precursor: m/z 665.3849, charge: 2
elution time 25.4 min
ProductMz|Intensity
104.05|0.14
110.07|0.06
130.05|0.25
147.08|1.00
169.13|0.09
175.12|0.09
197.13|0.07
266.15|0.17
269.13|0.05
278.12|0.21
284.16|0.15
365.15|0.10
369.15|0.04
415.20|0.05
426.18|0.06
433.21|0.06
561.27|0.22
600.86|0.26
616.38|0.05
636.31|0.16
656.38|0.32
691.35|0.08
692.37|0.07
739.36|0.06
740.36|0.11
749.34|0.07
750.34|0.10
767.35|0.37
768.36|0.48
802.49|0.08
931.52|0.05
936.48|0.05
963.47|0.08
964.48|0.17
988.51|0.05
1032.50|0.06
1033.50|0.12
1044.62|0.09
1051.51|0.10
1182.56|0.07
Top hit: ERIESVLGISAR (very likely, 90%)
PTMs: none | Chemical formula: C56H100N18O19 | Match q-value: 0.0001 | Protein match: Phenylacetate-coenzyme A ligase (SAMN02745219_02953, A0A1M6KRF4) | Neutral mass: 1328.755 Da | Order not shown by the fragments: S5-V6, L7-A11
Ion assignments:
175.12	y1
269.13	b2-NH3
600.86	y11(2+)
616.38	y6
656.38	precursor-H2O(2+)
802.49	y8
931.52	y9
1044.62	y10

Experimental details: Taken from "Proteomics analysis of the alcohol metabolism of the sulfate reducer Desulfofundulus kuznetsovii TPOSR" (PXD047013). Source species: Desulfofundulus sp. TPOSR. The sample: strain: TPOSR (DSM 110707); genome: GCF_011393055.1; material: cells; treatment: lactate (20 mM) as electron donor; time: mid-exponential phase. Proteins were subjected to digestion with trypsin. Acquisition: HCD on Orbitrap Exploris 480.